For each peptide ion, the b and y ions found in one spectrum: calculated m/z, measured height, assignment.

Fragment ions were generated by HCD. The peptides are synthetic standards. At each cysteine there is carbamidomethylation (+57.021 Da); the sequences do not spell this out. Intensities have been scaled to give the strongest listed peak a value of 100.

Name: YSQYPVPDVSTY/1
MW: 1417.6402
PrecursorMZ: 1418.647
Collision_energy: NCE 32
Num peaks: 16
182.081 1 y1
251.103 1 b2
283.129 3 y2
370.161 3 y3
379.161 25 b3
469.229 3 y4
542.225 17 b4
584.256 1 y5
639.277 10 b5
681.309 100 y6
738.346 9 b6
780.377 3 y7
877.430 22 y8
950.425 2 b8
1040.494 7 y9
1049.494 2 b9

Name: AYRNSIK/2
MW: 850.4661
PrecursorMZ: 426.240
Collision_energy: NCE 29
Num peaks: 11
147.113 80 y1
235.108 2 b2
260.197 6 y2
296.646 13 b5++
390.722 6 y6++
391.209 10 b3
505.252 9 b4
592.284 100 b5
617.373 10 y5
705.368 73 b6
780.436 5 y6

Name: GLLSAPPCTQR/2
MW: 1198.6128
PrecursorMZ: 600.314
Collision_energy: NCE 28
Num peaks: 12
171.113 8 b2
175.119 35 y1
284.197 7 b3
371.229 4 b4
379.684 45 y6++
415.203 3 y7++
442.266 3 b5
661.309 3 y5
758.361 100 y6
829.398 16 y7
916.431 28 y8
1025.508 9 b10

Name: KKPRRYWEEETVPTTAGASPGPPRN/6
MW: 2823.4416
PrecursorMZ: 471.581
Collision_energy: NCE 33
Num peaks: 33
129.102 47 b2++
133.061 12 y1
242.137 45 y4++
257.197 2 b2
270.648 2 y5++
289.162 4 y2
319.174 53 y6++
362.690 6 y7++
382.217 1 b8+++
386.215 100 y3
398.209 1 y8++
425.232 2 b9+++
462.238 5 y10++
468.246 15 b10+++
483.267 79 y4
501.928 21 b11+++
534.951 5 b12+++
540.289 58 y5
567.302 2 b13+++
572.822 4 b8++
611.812 2 y13++
637.342 62 y6
637.344 62 b9++
677.353 2 b17+++
701.865 33 b10++
724.374 9 y7
752.389 46 b11++
795.411 2 y8
801.923 73 b12++
852.432 6 y9
900.973 1 b14++
923.469 2 y10
1015.526 2 b17++

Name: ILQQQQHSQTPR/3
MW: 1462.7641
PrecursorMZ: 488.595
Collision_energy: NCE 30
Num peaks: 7
227.175 40 b2
272.172 21 y2
555.276 30 y9++
588.310 46 y5
619.305 100 y10++
675.847 95 y11++
725.369 35 y6

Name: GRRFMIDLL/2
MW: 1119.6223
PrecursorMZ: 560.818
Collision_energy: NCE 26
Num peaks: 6
132.102 12 y1
245.186 4 y2
370.231 1 b3
381.216 2 b6++
438.729 100 b7++
495.271 8 b8++